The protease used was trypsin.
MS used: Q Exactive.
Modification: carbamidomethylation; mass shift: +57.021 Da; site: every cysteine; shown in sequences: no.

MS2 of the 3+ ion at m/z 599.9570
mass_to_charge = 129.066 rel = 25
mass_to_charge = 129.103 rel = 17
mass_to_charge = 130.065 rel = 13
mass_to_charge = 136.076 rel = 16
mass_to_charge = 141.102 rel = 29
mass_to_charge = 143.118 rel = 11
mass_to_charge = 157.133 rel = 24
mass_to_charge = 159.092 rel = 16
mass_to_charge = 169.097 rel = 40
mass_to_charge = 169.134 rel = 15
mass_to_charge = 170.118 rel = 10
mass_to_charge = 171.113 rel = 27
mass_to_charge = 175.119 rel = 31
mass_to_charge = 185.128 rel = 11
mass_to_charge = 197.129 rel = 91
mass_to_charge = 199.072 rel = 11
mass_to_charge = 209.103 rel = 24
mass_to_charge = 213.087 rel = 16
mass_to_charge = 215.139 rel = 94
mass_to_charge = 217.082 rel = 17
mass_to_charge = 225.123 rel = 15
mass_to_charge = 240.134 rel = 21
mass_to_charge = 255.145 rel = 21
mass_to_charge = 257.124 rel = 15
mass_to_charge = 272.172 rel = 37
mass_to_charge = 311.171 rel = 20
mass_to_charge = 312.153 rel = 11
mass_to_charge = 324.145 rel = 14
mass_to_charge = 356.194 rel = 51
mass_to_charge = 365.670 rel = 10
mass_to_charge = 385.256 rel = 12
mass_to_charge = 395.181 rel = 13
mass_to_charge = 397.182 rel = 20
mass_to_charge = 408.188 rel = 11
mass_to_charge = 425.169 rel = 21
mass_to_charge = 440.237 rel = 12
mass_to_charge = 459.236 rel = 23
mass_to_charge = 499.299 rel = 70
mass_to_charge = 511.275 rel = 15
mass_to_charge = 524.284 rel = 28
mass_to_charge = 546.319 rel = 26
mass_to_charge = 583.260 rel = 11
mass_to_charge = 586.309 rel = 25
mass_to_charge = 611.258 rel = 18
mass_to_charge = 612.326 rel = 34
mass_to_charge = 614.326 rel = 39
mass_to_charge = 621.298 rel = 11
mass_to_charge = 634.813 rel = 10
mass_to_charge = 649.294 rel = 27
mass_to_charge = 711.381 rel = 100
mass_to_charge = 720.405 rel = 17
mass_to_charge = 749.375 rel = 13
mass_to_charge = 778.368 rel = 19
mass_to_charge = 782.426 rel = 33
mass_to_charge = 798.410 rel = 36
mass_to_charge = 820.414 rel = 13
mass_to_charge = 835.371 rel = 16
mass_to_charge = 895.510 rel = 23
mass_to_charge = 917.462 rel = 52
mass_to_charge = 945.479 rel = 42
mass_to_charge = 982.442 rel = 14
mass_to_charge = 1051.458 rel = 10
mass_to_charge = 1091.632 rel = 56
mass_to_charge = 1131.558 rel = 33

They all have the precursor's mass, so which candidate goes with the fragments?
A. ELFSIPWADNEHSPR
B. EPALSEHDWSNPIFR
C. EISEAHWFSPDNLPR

Choose C, EISEAHWFSPDNLPR.

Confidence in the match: almost certain
Interpreted peaks: 711.38 (y6); 215.14 (a2); 499.30 (y4); 356.19 (y6++); 945.48 (y8); 614.33 (y5); 272.17 (y2); 798.41 (y7); 1131.56 (y9); 175.12 (y1); 649.29 (b6-H2O); 209.10 (internal AH); 255.15 (y2-NH3); 778.37 (y13++); 217.08 (internal SE); 835.37 (b7-H2O); 159.09 (imm. W); 213.09 (internal PD); 225.12 (b2-H2O); 324.15 (internal HW); 982.44 (b8-H2O); 395.18 (internal AHW); 385.26 (y3); 312.15 (b3-H2O); 199.07 (internal SE-H2O); 634.81 (y10++)
Apparently also in the isolation window: ALPAAANVPVIAVTAHAGR/3 at m/z 600.35, with 185.13 (b2); 440.24 (y4); 511.28 (y5); 612.33 (y6); 782.43 (y8); 895.51 (y9); 1091.63 (y11)